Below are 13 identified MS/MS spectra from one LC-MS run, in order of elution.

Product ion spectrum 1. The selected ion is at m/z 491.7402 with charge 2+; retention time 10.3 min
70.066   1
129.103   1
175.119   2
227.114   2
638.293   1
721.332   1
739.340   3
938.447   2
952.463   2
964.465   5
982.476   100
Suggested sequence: SRTSSMASR 0.90
Annotated peaks:
- y1+, 175.119
- b2-NH3+, 227.114
- y6+, 638.293
- b7+, 721.332
- y7+, 739.340
- parent+, 982.476

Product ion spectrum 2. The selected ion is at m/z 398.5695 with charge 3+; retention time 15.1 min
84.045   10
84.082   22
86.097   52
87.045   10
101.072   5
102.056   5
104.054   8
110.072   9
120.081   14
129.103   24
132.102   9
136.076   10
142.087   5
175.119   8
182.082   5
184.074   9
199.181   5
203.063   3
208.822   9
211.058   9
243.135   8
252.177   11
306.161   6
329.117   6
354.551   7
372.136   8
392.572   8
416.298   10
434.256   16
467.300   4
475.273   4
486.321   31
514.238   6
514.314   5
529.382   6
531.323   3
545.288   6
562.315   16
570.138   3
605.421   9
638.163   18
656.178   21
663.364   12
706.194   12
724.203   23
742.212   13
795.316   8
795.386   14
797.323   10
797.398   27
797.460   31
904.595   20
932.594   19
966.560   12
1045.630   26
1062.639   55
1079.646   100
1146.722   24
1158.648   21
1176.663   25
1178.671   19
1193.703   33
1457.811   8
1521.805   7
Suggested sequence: KRFVTQKRM 0.90
Annotated peaks:
- immonium Q-NH3, 84.045
- immonium K-NH3, 84.082
- immonium Q, 101.072
- immonium M, 104.054
- immonium F, 120.081
- y2+, 306.161
- parent-H2O+++, 392.572
- y3+, 434.256
- b4-NH3+, 514.314
- y4-NH3+, 545.288
- y4+, 562.315
- y5+, 663.364

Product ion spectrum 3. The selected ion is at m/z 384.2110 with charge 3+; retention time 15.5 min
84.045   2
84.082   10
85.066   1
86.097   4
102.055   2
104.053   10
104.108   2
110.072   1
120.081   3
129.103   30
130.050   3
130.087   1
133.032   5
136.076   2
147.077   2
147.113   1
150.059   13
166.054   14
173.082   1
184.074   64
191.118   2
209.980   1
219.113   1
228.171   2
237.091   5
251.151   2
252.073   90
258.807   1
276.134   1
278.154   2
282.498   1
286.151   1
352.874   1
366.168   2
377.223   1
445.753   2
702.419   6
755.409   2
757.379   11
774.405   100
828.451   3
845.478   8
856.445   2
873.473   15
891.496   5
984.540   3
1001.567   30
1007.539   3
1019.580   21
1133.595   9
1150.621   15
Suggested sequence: RRMKSDVKM 0.90
Annotated peaks:
- immonium K-NH3, 84.082
- immonium M, 104.053
- y1+, 150.059
- y2+, 278.154
- y3+, 377.223
- b6-NH3+, 757.379
- b6+, 774.405
- a7+, 845.478
- b7-NH3+, 856.445
- b7+, 873.473
- b8-NH3+, 984.540
- b8+, 1001.567
- parent+, 1150.621

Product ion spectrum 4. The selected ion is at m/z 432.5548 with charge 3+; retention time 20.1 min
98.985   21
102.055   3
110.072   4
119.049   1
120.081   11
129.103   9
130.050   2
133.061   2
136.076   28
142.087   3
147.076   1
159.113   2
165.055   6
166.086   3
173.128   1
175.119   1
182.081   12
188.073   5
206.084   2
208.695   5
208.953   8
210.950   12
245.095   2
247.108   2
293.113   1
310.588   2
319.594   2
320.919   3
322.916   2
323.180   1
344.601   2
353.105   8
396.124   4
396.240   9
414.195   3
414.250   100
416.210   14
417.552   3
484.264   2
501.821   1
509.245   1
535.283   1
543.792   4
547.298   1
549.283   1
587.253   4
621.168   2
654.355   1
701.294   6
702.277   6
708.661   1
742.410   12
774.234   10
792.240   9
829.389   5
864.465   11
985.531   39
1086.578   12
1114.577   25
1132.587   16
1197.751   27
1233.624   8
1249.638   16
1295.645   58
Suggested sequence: RRKWDKDEY 0.90
Annotated peaks:
- immonium E, 102.055
- immonium Y, 136.076
- y1+, 182.081
- y2-H2O+, 293.113
- b7-H2O++, 484.264
- b8-NH3++, 549.283
- b5+, 742.410
- b7+, 985.531
- a8+, 1086.578
- b8+, 1114.577
- parent+, 1295.645

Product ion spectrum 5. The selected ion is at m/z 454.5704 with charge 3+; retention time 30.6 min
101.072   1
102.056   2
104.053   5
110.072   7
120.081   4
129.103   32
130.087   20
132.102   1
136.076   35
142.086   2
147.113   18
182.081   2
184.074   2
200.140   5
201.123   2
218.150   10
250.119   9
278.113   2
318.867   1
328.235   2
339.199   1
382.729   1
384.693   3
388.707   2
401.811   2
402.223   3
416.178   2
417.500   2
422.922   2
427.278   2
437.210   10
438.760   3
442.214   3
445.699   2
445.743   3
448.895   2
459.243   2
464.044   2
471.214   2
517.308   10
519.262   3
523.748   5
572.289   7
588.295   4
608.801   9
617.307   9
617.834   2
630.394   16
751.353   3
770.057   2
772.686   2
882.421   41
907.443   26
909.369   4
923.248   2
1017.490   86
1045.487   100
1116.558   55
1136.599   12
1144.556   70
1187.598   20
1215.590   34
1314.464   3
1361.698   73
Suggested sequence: RRYYENYVAK 0.99
Annotated peaks:
- immonium E, 102.056
- y1-H2O+, 129.103
- y1-NH3+, 130.087
- immonium Y, 136.076
- y1+, 147.113
- y2-H2O+, 200.140
- y2-NH3+, 201.123
- y2+, 218.150
- internal-NY-CO, 250.119
- internal-NY, 278.113
- b5++, 384.693
- parent-NH3+++, 448.895
- b3-NH3+, 459.243
- b5-NH3+, 751.353
- b6+, 882.421
- a7+, 1017.490
- b7+, 1045.487
- a8+, 1116.558
- b8+, 1144.556
- a9+, 1187.598
- b9+, 1215.590
- parent+, 1361.698

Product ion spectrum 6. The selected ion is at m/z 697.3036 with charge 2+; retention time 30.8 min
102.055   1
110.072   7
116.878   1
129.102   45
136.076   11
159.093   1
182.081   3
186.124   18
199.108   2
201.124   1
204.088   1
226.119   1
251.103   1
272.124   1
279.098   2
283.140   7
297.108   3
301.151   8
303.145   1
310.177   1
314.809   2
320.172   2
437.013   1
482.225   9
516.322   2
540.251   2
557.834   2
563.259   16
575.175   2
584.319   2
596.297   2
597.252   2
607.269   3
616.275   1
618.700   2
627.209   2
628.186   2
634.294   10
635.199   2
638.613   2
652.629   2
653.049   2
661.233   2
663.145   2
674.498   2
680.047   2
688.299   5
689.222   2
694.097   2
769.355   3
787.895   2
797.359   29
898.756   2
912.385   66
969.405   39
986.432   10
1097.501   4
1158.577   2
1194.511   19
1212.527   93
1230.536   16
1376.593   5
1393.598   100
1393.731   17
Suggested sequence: YRQDAYDGKDY 0.99
Annotated peaks:
- immonium Y, 136.076
- y1+, 182.081
- internal-GK, 186.124
- y2-H2O+, 279.098
- y2+, 297.108
- internal-DGK, 301.151
- b2-NH3+, 303.145
- b2+, 320.172
- y4+, 482.225
- b9-H2O++, 540.251
- b4+, 563.259
- y5+, 597.252
- b5+, 634.294
- parent-H2O++, 688.299
- b6+, 797.359
- b7+, 912.385
- b8+, 969.405
- b9+, 1097.501
- b10-H2O+, 1194.511
- b10+, 1212.527
- y10+, 1230.536
- parent+, 1393.598

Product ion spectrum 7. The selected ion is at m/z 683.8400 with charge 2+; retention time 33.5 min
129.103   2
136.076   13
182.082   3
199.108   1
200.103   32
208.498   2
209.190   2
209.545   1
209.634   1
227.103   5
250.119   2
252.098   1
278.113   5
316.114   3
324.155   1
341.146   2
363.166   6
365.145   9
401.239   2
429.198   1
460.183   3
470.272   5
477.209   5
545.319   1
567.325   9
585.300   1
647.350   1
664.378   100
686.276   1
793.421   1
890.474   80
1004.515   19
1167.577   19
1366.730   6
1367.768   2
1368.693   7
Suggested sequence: AQYNPEPPPPRT 0.99
Annotated peaks:
- immonium Y, 136.076
- internal-PE-CO, 199.108
- b2+, 200.103
- internal-PE, 227.103
- internal-YN-CO, 250.119
- internal-YN, 278.113
- internal-PEP, 324.155
- internal-NPE, 341.146
- b3+, 363.166
- b4-NH3+, 460.183
- y4+, 470.272
- b4+, 477.209
- internal-PPPPR, 545.319
- y5+, 567.325
- y6-NH3+, 647.350
- y6+, 664.378
- b6-NH3+, 686.276
- y7+, 793.421
- y8+, 890.474
- y9+, 1004.515
- y10+, 1167.577

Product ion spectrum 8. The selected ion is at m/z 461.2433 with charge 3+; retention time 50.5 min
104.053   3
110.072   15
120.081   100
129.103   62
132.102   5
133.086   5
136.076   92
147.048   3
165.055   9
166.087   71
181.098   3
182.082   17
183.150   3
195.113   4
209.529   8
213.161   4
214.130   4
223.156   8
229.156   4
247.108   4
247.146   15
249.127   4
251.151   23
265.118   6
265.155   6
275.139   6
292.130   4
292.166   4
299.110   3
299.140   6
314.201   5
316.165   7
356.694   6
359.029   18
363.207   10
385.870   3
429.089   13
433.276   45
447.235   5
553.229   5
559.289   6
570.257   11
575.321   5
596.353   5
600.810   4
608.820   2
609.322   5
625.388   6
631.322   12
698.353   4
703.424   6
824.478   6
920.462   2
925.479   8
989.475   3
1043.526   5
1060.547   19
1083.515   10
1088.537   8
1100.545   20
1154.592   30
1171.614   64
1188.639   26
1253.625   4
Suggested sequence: KYYDKKYQVF 0.99
Annotated peaks:
- immonium F, 120.081
- immonium Y, 136.076
- y1+, 166.087
- y2-H2O+, 247.146
- y2+, 265.155
- b2-NH3+, 275.139
- b2+, 292.166
- b4-NH3+, 553.229
- b8++, 559.289
- b4+, 570.257
- b9++, 608.820
- b5+, 698.353
- b8-NH3+, 1100.545
- y9+, 1253.625

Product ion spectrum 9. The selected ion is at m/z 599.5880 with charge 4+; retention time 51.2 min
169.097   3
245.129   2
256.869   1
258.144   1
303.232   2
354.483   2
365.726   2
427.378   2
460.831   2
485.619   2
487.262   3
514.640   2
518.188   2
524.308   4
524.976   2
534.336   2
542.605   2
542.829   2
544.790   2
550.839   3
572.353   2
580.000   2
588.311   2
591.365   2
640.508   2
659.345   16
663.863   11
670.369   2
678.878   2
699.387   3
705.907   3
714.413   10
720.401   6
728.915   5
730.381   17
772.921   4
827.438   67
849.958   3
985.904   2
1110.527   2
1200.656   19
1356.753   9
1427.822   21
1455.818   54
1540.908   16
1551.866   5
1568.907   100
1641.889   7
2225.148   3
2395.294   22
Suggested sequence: FTRLREARAPASVLPAATPRQS 0.90
Annotated peaks:
- internal-AP, 169.097
- internal-ASV, 258.144
- y4+, 487.262
- y5+, 588.311
- y6+, 659.345
- b12-NH3++, 670.369
- b12++, 678.878
- y7+, 730.381
- y8+, 827.438
- b12+, 1356.753
- a13+, 1427.822
- b13+, 1455.818
- a14+, 1540.908
- b14-NH3+, 1551.866
- b14+, 1568.907

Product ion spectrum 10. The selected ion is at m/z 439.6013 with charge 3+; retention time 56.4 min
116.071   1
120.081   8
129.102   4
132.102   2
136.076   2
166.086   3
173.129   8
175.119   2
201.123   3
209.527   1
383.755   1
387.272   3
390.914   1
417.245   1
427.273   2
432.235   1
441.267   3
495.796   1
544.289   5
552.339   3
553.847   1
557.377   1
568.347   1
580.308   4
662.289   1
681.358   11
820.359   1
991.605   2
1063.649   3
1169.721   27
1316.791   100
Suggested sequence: GRIGRLVTRAAF 0.90
Annotated peaks:
- immonium F, 120.081
- y1+, 166.086
- b8++, 427.273
- y9++, 495.796
- y10++, 552.339
- b10-NH3+, 1063.649
- parent+, 1316.791

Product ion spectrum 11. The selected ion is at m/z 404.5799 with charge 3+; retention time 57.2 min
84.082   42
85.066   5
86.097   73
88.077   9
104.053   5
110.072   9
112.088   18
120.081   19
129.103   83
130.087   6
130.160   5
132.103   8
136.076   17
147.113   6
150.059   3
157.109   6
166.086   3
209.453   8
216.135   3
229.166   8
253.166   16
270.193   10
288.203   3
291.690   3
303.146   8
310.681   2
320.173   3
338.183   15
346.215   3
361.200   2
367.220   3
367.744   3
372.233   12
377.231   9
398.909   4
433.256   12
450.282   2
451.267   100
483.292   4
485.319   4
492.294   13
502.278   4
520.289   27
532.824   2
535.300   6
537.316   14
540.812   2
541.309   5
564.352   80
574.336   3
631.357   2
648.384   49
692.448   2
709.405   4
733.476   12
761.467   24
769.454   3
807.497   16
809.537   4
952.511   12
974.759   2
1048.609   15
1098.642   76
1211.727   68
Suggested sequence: LRYSKLYRL 0.99
Annotated peaks:
- immonium K-NH3, 84.082
- immonium L/I, 86.097
- immonium R-NH3, 112.088
- y1+, 132.103
- immonium Y, 136.076
- internal-SK, 216.135
- b2-NH3+, 253.166
- b2+, 270.193
- y2+, 288.203
- internal-RY, 320.173
- b6-H2O++, 372.233
- parent-NH3+++, 398.909
- b3+, 433.256
- y3+, 451.267
- a4+, 492.294
- b4-H2O+, 502.278
- b4+, 520.289
- internal-RYSK, 535.300
- y8-NH3++, 541.309
- y4+, 564.352
- b5-NH3+, 631.357
- b5+, 648.384
- y5+, 692.448
- a6+, 733.476
- b6+, 761.467
- y8+, 1098.642
- parent+, 1211.727

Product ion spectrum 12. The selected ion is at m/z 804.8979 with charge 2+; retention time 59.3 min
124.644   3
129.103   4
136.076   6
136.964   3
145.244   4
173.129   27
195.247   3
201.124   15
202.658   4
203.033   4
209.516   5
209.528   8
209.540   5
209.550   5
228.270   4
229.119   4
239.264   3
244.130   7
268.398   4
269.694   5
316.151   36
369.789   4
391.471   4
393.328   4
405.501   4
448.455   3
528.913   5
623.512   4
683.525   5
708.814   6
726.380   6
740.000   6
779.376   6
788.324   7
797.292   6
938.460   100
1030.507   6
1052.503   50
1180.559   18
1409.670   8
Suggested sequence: TVDIQNPDITSSRY 0.90
Annotated peaks:
- immonium Y, 136.076
- a2+, 173.129
- b2+, 201.124
- internal-DI, 229.119
- b3+, 316.151
- y6+, 726.380
- y8+, 938.460
- y9+, 1052.503
- y10+, 1180.559

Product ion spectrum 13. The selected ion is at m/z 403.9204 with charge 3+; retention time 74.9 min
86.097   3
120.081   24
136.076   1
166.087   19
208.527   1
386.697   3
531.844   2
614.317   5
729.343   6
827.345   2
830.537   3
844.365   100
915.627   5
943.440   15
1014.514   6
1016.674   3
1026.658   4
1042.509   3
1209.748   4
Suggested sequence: IRLRYKLTF 0.90
Annotated peaks:
- immonium L/I, 86.097
- immonium F, 120.081
- immonium Y, 136.076
- y1+, 166.087
- b6+, 830.537
- b8-H2O+, 1026.658
- parent+, 1209.748
Likely co-fragmented peptide: RRWDDDVVF [z=3] - b4+ 614.317, b5+ 729.343, b6+ 844.365, b7+ 943.440, b8+ 1042.509

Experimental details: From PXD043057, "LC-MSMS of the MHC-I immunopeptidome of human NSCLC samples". The sample analysed here came from Homo sapiens. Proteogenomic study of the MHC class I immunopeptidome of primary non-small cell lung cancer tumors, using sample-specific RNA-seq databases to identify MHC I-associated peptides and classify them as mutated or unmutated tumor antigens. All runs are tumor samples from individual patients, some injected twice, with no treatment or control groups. Sample details: material: lung tumor tissue; clinical group: non-small cell lung carcinoma; extract: MHC class I immunoprecipitation (W6/32), eluted peptides. The analysis was done without digesting the sample with a protease. The peptides were measured on orbitrap.